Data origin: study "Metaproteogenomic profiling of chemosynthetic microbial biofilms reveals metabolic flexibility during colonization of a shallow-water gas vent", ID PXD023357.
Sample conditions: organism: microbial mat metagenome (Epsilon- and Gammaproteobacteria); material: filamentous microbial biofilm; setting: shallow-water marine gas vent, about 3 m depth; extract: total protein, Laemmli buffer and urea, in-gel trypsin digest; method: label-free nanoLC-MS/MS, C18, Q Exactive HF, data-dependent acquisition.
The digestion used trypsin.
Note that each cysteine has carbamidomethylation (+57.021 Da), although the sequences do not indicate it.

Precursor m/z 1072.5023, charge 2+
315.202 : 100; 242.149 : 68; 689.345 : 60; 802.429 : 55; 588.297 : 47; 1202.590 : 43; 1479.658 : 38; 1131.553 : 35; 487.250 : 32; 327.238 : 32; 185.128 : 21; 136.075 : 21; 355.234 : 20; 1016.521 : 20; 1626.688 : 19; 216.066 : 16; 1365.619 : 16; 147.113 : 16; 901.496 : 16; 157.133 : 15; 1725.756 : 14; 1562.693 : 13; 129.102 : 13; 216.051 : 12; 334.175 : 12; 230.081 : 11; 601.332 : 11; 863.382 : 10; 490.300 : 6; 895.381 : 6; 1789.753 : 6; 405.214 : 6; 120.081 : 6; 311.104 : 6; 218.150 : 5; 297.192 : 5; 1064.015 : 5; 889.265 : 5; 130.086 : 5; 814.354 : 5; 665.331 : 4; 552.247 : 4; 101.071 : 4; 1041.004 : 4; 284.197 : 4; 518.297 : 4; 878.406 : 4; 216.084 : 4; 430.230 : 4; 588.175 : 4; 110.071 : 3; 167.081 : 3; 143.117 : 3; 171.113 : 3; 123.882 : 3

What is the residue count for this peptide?
It contains 20 residues.

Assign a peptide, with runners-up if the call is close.
ALGLYM[Oxidation]NM[Dioxidation]ADDVLTTGDPAK - good

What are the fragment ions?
{"129.102": "y1-H2O", "130.086": "y1-NH3", "136.075": "Y immonium", "143.117": "int(LG-CO)", "147.113": "y1", "157.133": "a2", "171.113": "int(LG)", "185.128": "b2", "218.150": "y2", "242.149": "b3", "284.197": "int(LGL)", "297.192": "y3-H2O", "311.104": "int(YM[Oxidation])", "315.202": "y3", "327.238": "a4", "334.175": "int(GLY)", "355.234": "b4", "430.230": "y4", "487.250": "y5", "490.300": "a5", "518.297": "b5", "588.175": "int(YM[Oxidation]NM[Dioxidation])", "588.297": "y6", "601.332": "b6-CH4SO", "665.331": "b6", "689.345": "y7", "802.429": "y8", "863.382": "y16-CH4SO++", "878.406": "b8-CH4SO", "895.381": "y16++", "901.496": "y9", "1016.521": "y10", "1131.553": "y11", "1202.590": "y12", "1365.619": "y13", "1479.658": "y14", "1562.693": "y15-CH4SO", "1626.688": "y15", "1725.756": "y16-CH4SO", "1789.753": "y16"}

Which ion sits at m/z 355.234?
Assignment for m/z 355.234: b4, i.e. the first 4 residues (ALGL), charge 1+.

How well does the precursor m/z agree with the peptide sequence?
That is an error of +4.1 ppm, since the calculated m/z is 1072.4979.

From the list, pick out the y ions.
y1, y2, y3, y4, y5, y6, y7, y8, y9, y10, y11, y12, y13, y14, y15 and y16.